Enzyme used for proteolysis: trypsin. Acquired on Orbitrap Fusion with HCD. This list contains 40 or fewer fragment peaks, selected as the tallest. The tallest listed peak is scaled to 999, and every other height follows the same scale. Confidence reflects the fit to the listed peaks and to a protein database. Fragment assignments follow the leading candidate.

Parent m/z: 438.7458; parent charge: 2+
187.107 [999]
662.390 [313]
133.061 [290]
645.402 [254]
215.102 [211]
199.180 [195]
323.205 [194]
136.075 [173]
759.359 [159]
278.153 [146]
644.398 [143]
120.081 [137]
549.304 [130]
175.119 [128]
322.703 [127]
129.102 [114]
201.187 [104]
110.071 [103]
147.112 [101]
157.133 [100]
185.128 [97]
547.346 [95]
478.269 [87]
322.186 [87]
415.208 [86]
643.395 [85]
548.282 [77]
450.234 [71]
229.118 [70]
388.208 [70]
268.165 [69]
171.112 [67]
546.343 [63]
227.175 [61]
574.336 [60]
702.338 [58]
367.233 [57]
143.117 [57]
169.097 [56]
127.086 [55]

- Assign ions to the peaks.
  y1 = 147.112 | y2 = 278.153 | y4 = 478.269 | y5 = 549.304 | y6 = 662.390 | b2 = 215.102 | y1-H2O = 129.102 | a2 = 187.107

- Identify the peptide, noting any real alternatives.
  DVLATVMK (99%)